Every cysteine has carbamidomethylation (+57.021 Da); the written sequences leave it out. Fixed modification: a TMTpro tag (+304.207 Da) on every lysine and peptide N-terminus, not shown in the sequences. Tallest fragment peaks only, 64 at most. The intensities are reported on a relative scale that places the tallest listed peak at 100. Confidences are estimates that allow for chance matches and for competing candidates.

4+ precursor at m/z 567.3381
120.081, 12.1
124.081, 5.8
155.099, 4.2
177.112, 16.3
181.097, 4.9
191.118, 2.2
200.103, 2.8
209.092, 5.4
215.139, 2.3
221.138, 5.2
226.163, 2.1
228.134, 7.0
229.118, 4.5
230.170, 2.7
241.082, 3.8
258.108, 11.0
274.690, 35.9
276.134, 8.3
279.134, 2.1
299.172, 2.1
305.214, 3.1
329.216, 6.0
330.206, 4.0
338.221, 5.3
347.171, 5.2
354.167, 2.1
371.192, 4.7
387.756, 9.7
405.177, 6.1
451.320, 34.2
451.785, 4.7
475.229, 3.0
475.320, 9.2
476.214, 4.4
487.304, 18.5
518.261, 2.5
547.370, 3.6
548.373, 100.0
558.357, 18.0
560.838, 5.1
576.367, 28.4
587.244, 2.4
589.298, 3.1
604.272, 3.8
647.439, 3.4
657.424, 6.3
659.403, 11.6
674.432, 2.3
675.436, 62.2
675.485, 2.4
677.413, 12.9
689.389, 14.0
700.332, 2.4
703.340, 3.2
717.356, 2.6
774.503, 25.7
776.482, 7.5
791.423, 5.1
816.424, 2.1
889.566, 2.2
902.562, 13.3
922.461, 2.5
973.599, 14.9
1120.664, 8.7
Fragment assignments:
y1: 451.320
y1++: 226.163
y2: 548.373
y2++: 274.690
y3: 677.413
y4: 776.482
y5: 889.566
b2: 475.320
b3: 576.367
b4: 675.436
b5: 774.503
b6: 902.562
b7: 973.599
b8: 1120.664
y3-H2O: 659.403
y3-H2O++: 330.206
b3-H2O: 558.357
b4-H2O: 657.424
a4: 647.439
int(QA): 200.103
int(LT): 215.139
int(VQ): 228.134
int(VE): 229.118
int(QE): 258.108
int(FQ): 276.134
int(VQA): 299.172
int(QAF): 347.171
int(QEL): 371.192
int(FQE): 405.177
int(QAFQ): 475.229
int(AFQE): 476.214
int(FQEL): 518.261
immonium F: 120.081
cleaved tag: 305.214
Interpretation: GLTVVQAFQELVEPK - 99%
Formula: C92[13C]14H174N20[15N]4O29
Monoisotopic mass: 2265.3230 Da
Precursor mass error: +0.1 ppm
Backbone bonds with an ion: 12 of 14
Protein: Farnesyl pyrophosphate synthase (Fdps, Q920E5)
Organism: Mus musculus
Measured neutral mass: 2265.323 Da

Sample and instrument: The origin of the sample is Mus musculus. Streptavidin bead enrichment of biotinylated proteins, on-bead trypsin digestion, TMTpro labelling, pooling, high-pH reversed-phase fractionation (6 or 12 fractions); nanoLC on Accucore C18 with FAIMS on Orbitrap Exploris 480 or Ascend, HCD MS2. Enzyme: trypsin. Precursors were fragmented using HCD.